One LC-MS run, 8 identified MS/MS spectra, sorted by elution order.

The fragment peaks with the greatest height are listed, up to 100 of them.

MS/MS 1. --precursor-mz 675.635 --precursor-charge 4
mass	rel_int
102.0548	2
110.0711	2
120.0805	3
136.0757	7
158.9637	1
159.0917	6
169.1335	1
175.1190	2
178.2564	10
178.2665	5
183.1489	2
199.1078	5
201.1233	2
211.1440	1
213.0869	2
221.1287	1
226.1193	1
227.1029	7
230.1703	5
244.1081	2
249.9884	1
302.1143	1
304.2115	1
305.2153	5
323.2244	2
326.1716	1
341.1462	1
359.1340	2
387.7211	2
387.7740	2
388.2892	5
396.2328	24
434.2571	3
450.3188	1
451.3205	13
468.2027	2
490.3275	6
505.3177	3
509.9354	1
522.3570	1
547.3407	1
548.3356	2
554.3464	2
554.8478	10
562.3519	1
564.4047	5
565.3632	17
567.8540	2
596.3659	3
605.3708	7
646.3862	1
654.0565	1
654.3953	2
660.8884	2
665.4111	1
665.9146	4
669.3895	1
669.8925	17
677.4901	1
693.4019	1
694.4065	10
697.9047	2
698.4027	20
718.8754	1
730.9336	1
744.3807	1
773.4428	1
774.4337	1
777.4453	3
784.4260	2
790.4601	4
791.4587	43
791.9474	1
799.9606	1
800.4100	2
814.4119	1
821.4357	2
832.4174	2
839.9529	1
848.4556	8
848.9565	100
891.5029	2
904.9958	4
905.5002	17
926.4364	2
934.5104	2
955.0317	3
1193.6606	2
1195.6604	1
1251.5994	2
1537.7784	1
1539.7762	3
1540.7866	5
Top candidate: [TMTpro]-ELK[TMTpro]ETEGWDIVPENK[TMTpro] 0.99
Cleavages seen: 13 of 14
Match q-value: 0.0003
Peak annotations: E immonium = 102.0548, W immonium = 159.0917, int(PE-CO) = 199.1078, int(PE) = 227.1029, int(GW) = 244.1081, int(WD) = 302.1143, intact tag = 305.2153, int(VPE) = 326.1716, int(PEN) = 341.1462, int(GWD) = 359.1340, y4-NH3++ = 387.7211, y4++ = 396.2328, b1 = 434.2571, y1 = 451.3205, b3++ = 490.3275, b2 = 547.3407, y2-NH3 = 548.3356, b4++ = 554.8478, int(K[TMTpro]E) = 562.3519, y2 = 565.3632, b5-H2O++ = 596.3659, b5++ = 605.3708, b6-H2O++ = 660.8884, b6++ = 669.8925, y3 = 694.4065, b7++ = 698.4027, y4-H2O = 773.4428, y4-NH3 = 774.4337, y4 = 791.4587, b9-H2O++ = 839.9529, b9++ = 848.9565, b10++ = 905.5002, b11++ = 955.0317

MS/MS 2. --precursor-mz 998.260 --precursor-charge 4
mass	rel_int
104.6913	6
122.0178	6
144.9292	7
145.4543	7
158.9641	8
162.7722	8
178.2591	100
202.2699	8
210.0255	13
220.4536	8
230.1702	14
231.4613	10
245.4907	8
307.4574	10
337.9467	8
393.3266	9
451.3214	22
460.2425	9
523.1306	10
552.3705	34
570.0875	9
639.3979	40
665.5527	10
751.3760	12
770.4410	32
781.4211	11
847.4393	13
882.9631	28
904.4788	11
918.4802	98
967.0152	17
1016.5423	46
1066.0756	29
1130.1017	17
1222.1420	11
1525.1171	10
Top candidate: [TMTpro]-TTEDLTGSRPLMSAAPVVQTQEAGDSC[Carbamidomethyl]LMSTK[TMTpro] 0.90
Cleavages seen: 12 of 31
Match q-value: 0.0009
From protein: ADP-ribosylhydrolase like 1 (Adprhl1, A0A0N4SVK8)
Peak annotations: y1 = 451.3214, y2 = 552.3705, y3 = 639.3979, b4 = 751.3760, y4 = 770.4410, b13++ = 847.4393, b14++ = 882.9631, b15++ = 918.4802, b16++ = 967.0152, b17++ = 1016.5423, b18++ = 1066.0756, b19++ = 1130.1017

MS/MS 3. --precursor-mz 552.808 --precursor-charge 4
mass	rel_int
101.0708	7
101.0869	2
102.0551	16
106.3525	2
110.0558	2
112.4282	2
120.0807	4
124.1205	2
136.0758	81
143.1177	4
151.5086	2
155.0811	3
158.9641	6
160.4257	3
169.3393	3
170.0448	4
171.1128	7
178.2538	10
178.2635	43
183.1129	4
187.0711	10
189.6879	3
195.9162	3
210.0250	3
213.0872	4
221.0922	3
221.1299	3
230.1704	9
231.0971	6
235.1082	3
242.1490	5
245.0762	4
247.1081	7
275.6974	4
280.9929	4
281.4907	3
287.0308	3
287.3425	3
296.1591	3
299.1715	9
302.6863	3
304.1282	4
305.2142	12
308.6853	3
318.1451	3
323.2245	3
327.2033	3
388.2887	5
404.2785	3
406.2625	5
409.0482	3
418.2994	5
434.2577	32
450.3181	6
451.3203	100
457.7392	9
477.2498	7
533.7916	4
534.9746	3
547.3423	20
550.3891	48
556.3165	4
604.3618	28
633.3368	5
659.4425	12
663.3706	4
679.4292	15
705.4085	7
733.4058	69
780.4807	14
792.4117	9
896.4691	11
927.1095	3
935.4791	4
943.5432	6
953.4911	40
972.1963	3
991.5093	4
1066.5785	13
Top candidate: [TMTpro]-ELGEYGLQAYTEVK[TMTpro] 0.99
Cleavages seen: 12 of 13
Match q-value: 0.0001
From protein: Aldehyde dehydrogenase, mitochondrial (Aldh2, P47738)
Peak annotations: Q immonium = 101.0708, E immonium = 102.0551, Y immonium = 136.0758, int(LG-CO) = 143.1177, int(LG) = 171.1128, int(GE) = 187.0711, int(TE-H2O) = 213.0872, int(YG) = 221.0922, int(TE) = 231.0971, int(AY) = 235.1082, int(LQ) = 242.1490, y2++ = 275.6974, int(GLQ) = 299.1715, intact tag = 305.2142, a1 = 406.2625, b1 = 434.2577, y1 = 451.3203, b2 = 547.3423, y2 = 550.3891, b3 = 604.3618, y3 = 679.4292, a4 = 705.4085, b4 = 733.4058, y4 = 780.4807, b5 = 896.4691, b6-H2O = 935.4791, y5 = 943.5432, b6 = 953.4911, b7 = 1066.5785

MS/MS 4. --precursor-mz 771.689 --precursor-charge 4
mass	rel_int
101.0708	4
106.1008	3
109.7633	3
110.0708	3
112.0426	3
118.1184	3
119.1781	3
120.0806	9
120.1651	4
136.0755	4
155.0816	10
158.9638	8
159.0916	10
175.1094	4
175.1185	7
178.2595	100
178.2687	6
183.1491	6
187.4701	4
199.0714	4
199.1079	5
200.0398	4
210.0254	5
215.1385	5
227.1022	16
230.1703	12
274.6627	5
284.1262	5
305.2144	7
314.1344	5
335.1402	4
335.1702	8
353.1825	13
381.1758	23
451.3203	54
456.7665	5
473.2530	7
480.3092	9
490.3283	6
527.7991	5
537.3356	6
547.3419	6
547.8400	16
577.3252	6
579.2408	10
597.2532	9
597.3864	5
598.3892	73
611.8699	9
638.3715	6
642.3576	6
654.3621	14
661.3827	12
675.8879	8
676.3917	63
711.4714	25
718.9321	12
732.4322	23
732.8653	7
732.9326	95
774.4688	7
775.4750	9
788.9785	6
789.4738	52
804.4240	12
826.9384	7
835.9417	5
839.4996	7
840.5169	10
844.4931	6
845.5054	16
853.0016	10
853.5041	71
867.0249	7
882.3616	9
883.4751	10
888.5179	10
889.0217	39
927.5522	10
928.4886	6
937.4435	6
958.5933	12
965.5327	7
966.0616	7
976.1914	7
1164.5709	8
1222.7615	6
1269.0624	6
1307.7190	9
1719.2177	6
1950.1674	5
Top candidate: [TMTpro]-ELK[TMTpro]DQELIQAPGPESELFK[TMTpro] 0.90
Cleavages seen: 15 of 18
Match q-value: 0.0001
From protein: Microtubule-associated protein (Map4, A0A0G2JFH2)
Peak annotations: Q immonium = 101.0708, F immonium = 120.0806, int(PG) = 155.0816, int(PE-CO) = 199.1079, int(PE) = 227.1022, int(GPE) = 284.1262, intact tag = 305.2144, int(PES) = 314.1344, int(PGPE) = 381.1758, y1 = 451.3203, b3++ = 490.3283, b2 = 547.3419, b4++ = 547.8400, y7++ = 577.3252, int(PGPESE) = 597.2532, y2 = 598.3892, b5++ = 611.8699, y9++ = 654.3621, b6++ = 676.3917, y3 = 711.4714, b7++ = 732.9326, b8++ = 789.4738, y4 = 840.5169, b9-H2O++ = 844.4931, b9++ = 853.5041, b10++ = 889.0217, y5 = 927.5522, b12++ = 966.0616, y9 = 1307.7190

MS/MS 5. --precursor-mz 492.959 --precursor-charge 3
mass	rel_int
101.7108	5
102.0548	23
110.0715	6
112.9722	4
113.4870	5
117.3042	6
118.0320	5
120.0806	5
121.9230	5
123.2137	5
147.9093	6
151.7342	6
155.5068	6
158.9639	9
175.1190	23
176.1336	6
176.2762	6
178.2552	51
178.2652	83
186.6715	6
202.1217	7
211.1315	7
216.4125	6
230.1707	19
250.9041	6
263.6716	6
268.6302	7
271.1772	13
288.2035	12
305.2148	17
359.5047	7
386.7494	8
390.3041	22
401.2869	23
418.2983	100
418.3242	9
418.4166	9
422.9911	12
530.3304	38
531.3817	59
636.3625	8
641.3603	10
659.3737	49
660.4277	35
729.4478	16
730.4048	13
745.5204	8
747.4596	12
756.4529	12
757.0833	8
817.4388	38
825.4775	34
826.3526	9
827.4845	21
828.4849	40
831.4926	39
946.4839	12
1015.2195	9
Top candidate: [TMTpro]-LIESAEELIR 0.99
Cleavages seen: 9 of 9
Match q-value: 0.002
From protein: DnaJ homolog subfamily C member 3 (Dnajc3, Q91YW3)
Peak annotations: E immonium = 102.0548, y1 = 175.1190, y2-NH3 = 271.1772, y2 = 288.2035, intact tag = 305.2148, a1 = 390.3041, y3 = 401.2869, b1 = 418.2983, y4 = 530.3304, b2 = 531.3817, y5-H2O = 641.3603, y5 = 659.3737, b3 = 660.4277, b4-H2O = 729.4478, y6 = 730.4048, b4 = 747.4596, y7 = 817.4388, y8 = 946.4839

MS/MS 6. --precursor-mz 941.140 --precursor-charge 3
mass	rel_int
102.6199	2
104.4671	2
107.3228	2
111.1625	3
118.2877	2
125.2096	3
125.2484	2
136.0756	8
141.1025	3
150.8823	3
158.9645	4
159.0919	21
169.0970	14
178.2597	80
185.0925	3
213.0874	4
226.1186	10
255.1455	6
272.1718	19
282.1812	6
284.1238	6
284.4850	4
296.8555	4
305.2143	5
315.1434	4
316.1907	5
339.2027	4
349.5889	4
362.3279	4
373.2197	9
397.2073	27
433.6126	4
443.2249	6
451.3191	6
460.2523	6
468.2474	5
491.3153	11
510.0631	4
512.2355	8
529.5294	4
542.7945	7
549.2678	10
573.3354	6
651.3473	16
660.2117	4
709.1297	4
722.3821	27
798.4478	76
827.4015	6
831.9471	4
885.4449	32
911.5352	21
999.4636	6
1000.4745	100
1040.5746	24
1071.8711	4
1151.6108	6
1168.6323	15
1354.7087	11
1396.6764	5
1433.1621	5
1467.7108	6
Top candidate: [TMTpro]-SVC[Carbamidomethyl]AYDPALDAWQELPQLSTPR 0.90
Cleavages seen: 15 of 21
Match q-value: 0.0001
From protein: Kelch-like protein 31 (Klhl31, Q8BWA5)
Peak annotations: Y immonium = 136.0756, int(PA-CO) = 141.1025, W immonium = 159.0919, int(PA) = 169.0970, int(DP-CO) = 185.0925, int(DP) = 213.0874, int(PQ) = 226.1186, y2-NH3 = 255.1455, y2 = 272.1718, int(PAL) = 282.1812, int(DPA) = 284.1238, intact tag = 305.2143, int(WQ) = 315.1434, int(LPQ) = 339.2027, y3 = 373.2197, int(DPAL) = 397.2073, y4-NH3 = 443.2249, y4 = 460.2523, int(QELP) = 468.2474, b2 = 491.3153, y5 = 573.3354, b3 = 651.3473, b4 = 722.3821, y7 = 798.4478, b5 = 885.4449, y8 = 911.5352, b6 = 1000.4745, y9 = 1040.5746, y10-NH3 = 1151.6108, y10 = 1168.6323, y11 = 1354.7087, b10 = 1396.6764, b11 = 1467.7108

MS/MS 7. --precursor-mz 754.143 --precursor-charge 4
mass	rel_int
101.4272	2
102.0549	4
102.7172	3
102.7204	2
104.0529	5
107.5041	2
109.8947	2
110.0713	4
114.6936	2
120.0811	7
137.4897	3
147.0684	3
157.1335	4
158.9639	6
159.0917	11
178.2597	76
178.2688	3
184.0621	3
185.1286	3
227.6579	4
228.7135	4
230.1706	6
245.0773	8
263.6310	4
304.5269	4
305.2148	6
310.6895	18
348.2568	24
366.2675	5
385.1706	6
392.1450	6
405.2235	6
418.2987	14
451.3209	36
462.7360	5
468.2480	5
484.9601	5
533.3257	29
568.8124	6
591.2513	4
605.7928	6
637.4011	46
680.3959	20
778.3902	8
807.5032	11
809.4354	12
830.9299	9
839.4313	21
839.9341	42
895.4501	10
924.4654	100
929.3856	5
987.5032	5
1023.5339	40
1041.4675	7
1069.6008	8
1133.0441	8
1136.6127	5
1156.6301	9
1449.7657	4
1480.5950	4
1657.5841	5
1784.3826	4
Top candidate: [TMTpro]-IDFEDVIAEPEGTHSFDGIWK[TMTpro] 0.99
Cleavages seen: 13 of 20
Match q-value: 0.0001
From protein: Caveolin-1 (Cav1, P49817)
Peak annotations: E immonium = 102.0549, H immonium = 110.0713, F immonium = 120.0811, int(IA-CO) = 157.1335, W immonium = 159.0917, int(IA) = 185.1286, int(ED) = 245.0773, intact tag = 305.2148, y2-NH3++ = 310.6895, int(PEGT) = 385.1706, int(DFE) = 392.1450, b1 = 418.2987, y1 = 451.3209, b2 = 533.3257, y2 = 637.4011, b3 = 680.3959, y4 = 807.5032, b4 = 809.4354, y12++ = 839.4313, y12++ isotope = 839.9341, b5 = 924.4654, y15-NH3++ = 987.5032, b6 = 1023.5339, y6 = 1069.6008, b7 = 1136.6127, y7 = 1156.6301

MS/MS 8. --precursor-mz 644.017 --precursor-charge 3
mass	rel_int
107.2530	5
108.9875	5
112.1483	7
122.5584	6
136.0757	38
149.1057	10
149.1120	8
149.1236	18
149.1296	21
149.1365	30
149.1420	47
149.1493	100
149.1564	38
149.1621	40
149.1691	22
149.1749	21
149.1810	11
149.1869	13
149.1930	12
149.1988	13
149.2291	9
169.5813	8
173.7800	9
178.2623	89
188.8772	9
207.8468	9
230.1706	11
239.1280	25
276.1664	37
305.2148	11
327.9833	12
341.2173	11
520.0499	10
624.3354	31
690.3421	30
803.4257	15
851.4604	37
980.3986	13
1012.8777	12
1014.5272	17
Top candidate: [TMTpro]-STMINYLLGLEDTR 0.90
Cleavages seen: 6 of 13
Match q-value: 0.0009
From protein: Sarcalumenin (Srl, Q7TQ48)
Peak annotations: Y immonium = 136.0757, y2 = 276.1664, intact tag = 305.2148, b3 = 624.3354, y6 = 690.3421, y7 = 803.4257, b5 = 851.4604, b6 = 1014.5272

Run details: Material from Mus musculus was analysed. Experimental condition: material: heart. Cleaved with trypsin. Instrument = Orbitrap Fusion Lumos; fragmentation = HCD.